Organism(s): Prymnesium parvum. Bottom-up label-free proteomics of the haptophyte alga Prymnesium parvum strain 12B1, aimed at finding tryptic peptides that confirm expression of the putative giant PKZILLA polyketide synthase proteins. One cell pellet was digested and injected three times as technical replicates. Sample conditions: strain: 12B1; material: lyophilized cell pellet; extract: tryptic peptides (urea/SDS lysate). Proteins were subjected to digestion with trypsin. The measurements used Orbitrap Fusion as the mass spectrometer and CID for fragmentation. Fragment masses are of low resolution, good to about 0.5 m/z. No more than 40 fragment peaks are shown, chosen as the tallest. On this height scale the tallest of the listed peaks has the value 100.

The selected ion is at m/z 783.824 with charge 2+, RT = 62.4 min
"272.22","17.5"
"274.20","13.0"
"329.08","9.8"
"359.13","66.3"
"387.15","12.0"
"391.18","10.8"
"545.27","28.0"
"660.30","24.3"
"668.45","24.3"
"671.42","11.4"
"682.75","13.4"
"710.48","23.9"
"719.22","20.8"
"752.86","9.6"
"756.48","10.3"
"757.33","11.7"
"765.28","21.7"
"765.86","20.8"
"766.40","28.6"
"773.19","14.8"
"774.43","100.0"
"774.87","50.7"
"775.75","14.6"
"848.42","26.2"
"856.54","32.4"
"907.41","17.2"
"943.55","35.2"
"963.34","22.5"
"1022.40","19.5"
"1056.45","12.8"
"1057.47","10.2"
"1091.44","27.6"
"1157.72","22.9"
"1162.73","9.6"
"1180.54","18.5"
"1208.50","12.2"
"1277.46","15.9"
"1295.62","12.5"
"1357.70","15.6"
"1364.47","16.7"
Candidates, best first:
#1 TTSDAQDGMDWSPR | 0.99
Mods: none; Molecular formula: C63H95N19O26S; Bonds covered: 8 of 13; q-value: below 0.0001; Order taken from the database: S3-A5, G8-M9, P13-R14
Annotation: 272.22 [y2]; 359.13 [y3]; 387.15 [b4-18]; 545.27 [y4]; 660.30 [y5]; 682.75 [y12^2]; 719.22 [b7]; 774.43 [prec-18^2]; 848.42 [y7]; 907.41 [b9]; 963.34 [y8]; 1022.40 [b10]; 1091.44 [y9]; 1208.50 [b11]; 1277.46 [y11 or b12-18]; 1364.47 [y12]